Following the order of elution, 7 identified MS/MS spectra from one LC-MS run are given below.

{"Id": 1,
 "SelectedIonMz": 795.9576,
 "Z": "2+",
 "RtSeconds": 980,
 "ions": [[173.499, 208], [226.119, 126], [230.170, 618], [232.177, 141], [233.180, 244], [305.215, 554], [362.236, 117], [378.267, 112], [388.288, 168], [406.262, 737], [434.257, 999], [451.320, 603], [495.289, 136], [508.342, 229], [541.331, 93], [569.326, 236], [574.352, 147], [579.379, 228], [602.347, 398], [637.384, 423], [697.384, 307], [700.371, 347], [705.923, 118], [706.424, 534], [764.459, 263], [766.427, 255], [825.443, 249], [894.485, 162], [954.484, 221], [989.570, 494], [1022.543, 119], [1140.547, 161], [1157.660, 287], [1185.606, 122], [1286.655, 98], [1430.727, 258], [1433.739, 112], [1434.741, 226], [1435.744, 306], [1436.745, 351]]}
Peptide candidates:
1. [+304.2071]-EPAPQGQAGK[+304.2071] (very high)
Mass error: -1.0 ppm; Bonds covered: 6 of 9; From protein: ATP-binding cassette sub-family C member 8 (Abcc8, Q09429); Residues: 628-637; Organism: Rattus norvegicus; Order taken from the database: P2-A3, P4-Q5, G6-Q7
Fragment annotation: 434.257 b1, 406.262 a1, 451.320 y1, 305.215 whole tag, 989.570 y7, 602.347 b3, 1157.660 y9, 764.459 y5, 508.342 y2, 579.379 y3, 574.352 a3, 495.289 y7^2+
Further peaks fit a co-eluting peptide: [+304.2071]-TYQQEGEK[+304.2071]/2 at m/z 795.94, with 569.326 b2, 637.384 y3, 697.384 b3, 766.427 y4, 825.443 b4, 894.485 y5, 954.484 b5, 1022.543 y6, 1140.547 b7, 1185.606 y7

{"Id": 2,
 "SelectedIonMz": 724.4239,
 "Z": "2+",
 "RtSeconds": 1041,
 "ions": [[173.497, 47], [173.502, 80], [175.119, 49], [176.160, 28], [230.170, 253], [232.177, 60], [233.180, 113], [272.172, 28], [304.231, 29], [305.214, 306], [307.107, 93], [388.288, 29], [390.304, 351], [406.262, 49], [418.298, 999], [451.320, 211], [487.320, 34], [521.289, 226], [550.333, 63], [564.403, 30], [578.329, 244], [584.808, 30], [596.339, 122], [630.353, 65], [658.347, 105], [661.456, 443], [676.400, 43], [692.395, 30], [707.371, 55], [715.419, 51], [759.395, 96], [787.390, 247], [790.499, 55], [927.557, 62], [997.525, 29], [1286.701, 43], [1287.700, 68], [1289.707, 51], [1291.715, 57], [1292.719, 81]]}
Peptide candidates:
1. [+304.2071]-TDHEPLK[+304.2071] (very high)
Mass error: +0.3 ppm; Bonds covered: 6 of 6; From protein: Cytoplasmic polyadenylation element binding protein 3 (Cpeb3, D4AD99); Residues: 423-429; Organism: Rattus norvegicus; Order taken from the database: none
Fragment annotation: 661.456 y3, 305.214 whole tag, 787.390 b4, 521.289 b2, 451.320 y1, 658.347 b3, 759.395 a4, 630.353 a3, 927.557 y5, 790.499 y4, 715.419 precursor-18^2+, 406.262 b1, 564.403 y2, 997.525 b6

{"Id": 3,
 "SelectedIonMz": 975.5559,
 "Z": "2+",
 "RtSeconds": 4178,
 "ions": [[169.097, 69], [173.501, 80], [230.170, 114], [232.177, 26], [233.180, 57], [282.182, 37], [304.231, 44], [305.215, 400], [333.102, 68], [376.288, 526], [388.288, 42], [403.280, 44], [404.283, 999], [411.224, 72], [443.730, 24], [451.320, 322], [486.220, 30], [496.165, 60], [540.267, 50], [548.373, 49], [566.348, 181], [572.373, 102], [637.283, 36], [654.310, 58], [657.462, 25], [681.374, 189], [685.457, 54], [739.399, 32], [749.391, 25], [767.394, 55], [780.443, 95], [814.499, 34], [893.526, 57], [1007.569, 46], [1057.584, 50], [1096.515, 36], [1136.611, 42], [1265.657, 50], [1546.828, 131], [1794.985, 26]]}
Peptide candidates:
1. [+304.2071]-VPAIEENLVDDK[+304.2071] (very high)
Mass error: +0.3 ppm; Bonds covered: 10 of 11; From protein: CREB-regulated transcription coactivator 2 (Crtc2, Q3LRZ1); Residues: 213-224; Organism: Rattus norvegicus; Order taken from the database: P2-A3
Fragment annotation: 404.283 b1, 376.288 a1, 305.215 whole tag, 451.320 y1, 681.374 y3, 566.348 y2, 1546.828 y11, 572.373 b3, 780.443 y4, 411.224 int(PAIE), 169.097 int(PA), 654.310 int(PAIEEN), 893.526 y5, 685.457 b4, 540.267 int(PAIEE), 1265.657 y8, 1057.584 b7, 1007.569 y6, 1136.611 y7, 282.182 int(PAI), 814.499 b5, 486.220 int(IEEN), 657.462 a4

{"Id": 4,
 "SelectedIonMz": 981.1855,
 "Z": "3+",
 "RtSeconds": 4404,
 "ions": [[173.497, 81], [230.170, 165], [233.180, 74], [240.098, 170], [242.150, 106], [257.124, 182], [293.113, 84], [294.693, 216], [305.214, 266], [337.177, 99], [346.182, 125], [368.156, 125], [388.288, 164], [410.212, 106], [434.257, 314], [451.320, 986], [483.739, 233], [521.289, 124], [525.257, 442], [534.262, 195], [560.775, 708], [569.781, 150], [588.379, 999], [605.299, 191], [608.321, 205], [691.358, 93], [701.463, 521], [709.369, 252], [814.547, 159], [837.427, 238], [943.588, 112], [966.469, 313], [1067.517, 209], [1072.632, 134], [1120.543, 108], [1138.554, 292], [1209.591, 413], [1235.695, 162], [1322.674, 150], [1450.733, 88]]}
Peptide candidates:
1. [+304.2071]-ESSTQETAALQQQYEEILHK[+304.2071] (very high)
Mass error: +0.7 ppm; Bonds covered: 18 of 19; From protein: Spectrin repeat containing nuclear envelope protein 1 (Syne1, A0ABK0LEP2); Residues: 1611-1630; Organism: Rattus norvegicus; Order taken from the database: none
Fragment annotation: 588.379 y2, 451.320 y1, 701.463 y3, 1209.591 b9, 434.257 b1, 966.469 b6, 1138.554 b8, 305.214 whole tag, 709.369 b4, 837.427 b5, 294.693 y2^2+, 1067.517 b7, 608.321 b3, 257.124 int(QQ), 1235.695 y7, 814.547 y4, 1322.674 b10, 1072.632 y6, 521.289 b2, 943.588 y5, 1120.543 b8-18, 242.150 int(LQ), 691.358 b4-18, 1450.733 b11, 293.113 int(YE)

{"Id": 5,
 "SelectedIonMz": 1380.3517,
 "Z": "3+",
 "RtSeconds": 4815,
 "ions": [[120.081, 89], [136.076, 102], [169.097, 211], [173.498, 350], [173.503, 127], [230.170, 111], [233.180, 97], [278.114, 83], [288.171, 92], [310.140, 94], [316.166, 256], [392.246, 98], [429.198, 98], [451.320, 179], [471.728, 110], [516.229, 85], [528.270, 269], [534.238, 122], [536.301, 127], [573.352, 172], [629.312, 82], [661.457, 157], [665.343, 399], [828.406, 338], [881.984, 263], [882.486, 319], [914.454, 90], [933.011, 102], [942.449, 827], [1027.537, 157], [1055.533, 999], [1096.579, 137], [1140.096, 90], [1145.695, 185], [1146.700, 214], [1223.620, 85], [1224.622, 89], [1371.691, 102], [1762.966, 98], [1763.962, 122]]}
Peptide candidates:
1. [+304.2071]-SGSEYNLPAFMSLC[+57.0215]SPTETPSGSSTTPSSGRPLK[+304.2071] (high)
Mass error: -3.7 ppm; Bonds covered: 11 of 33; From protein: Protein bassoon (Bsn, O88778); Residues: 1144-1177; Organism: Rattus norvegicus; Order taken from the database: G2-S3, P8-A9, F10-T19, P20-T26, P27-R31, P32-L33
Fragment annotation: 1055.533 b7, 942.449 b6, 665.343 b4, 828.406 b5, 882.486 y15^2+ 13C, 881.984 y15^2+, 316.166 int(PAF), 1146.700 y8 13C, 169.097 int(PA), 1145.695 y8, 451.320 y1, 573.352 y8^2+, 1027.537 a7, 661.457 y3, 536.301 b3, 1763.962 y15 13C, 534.238 int(PAFMS), 136.076 imm. Y, 392.246 b1, 429.198 int(PTET), 1762.966 y15, 914.454 a6, 120.081 imm. F, 1224.622 b9 13C, 1223.620 b9, 278.114 int(YN)

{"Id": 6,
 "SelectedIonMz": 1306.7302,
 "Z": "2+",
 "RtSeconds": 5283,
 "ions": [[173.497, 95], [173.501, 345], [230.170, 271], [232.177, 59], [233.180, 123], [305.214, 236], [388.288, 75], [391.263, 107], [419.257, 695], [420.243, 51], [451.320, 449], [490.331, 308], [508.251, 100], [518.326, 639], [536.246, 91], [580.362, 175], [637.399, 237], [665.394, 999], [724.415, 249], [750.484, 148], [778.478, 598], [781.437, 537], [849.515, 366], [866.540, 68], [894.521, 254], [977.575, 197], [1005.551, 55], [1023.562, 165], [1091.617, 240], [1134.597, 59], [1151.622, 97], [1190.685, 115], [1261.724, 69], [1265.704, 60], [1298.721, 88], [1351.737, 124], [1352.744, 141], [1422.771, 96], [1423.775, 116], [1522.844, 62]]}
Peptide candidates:
1. [+304.2071]-NVFIAQNVASLQELGGSEK[+304.2071] (very high)
Mass error: -0.3 ppm; Bonds covered: 16 of 18; Order taken from the database: S10-L11, G16-S17
Fragment annotation: 665.394 b3, 419.257 b1, 518.326 b2, 778.478 b4, 781.437 y5, 451.320 y1, 849.515 b5, 490.331 a2, 894.521 y6, 724.415 y4, 1091.617 b7, 637.399 a3, 305.214 whole tag, 977.575 b6, 580.362 y2, 1023.562 y7, 750.484 a4, 1352.744 y10 13C, 1351.737 y10, 1423.775 y11 13C, 1190.685 b8, 391.263 a1, 1151.622 y8, 1422.771 y11, 1261.724 b9, 1134.597 y8-17, 1005.551 y7-18

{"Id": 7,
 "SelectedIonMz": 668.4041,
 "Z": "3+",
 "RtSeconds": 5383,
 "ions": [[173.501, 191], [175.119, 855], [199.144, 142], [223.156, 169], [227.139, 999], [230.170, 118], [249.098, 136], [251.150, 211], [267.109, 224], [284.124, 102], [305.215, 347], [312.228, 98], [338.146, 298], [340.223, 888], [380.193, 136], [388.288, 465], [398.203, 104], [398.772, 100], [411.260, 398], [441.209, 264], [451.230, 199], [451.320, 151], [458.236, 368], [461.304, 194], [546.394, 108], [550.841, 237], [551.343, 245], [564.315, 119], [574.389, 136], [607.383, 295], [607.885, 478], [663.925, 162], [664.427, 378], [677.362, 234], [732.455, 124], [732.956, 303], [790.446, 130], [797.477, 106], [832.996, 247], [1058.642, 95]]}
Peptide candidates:
1. [+42.0106]-ALLAEHLLK[+304.2071]PLPADR (very high)
Mass error: +0.2 ppm; Bonds covered: 9 of 14; From protein: Glycolipid transfer protein (GLTP, B0BNM9); Residues: 2-16; Organism: Rattus norvegicus; Order taken from the database: A1-L2, K9-L11, P12-D14
Fragment annotation: 227.139 b2, 340.223 b3, 175.119 y1, 411.260 b4, 458.236 y4, 305.215 whole tag, 338.146 int(AEH), 607.383 y8^2+, 441.209 y4-17, 551.343 y7^2+ 13C, 550.841 y7^2+, 677.362 b6, 267.109 int(EH), 251.150 int(HL), 451.230 int(LAEH), 223.156 int(HL-28), 663.925 y9^2+, 199.144 a2, 380.193 int(EHL), 249.098 int(EH-18), 790.446 b7, 732.455 y10^2+, 546.394 int(LK[+304.2071]), 284.124 int(PAD), 312.228 a3

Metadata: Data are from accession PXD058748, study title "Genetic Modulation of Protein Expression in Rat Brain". The material is from Rattus norvegicus. Sample details: material: whole brain. Peptides were generated by digestion with trypsin. The mass spectrometer used was Orbitrap Fusion, with HCD as the fragmentation method.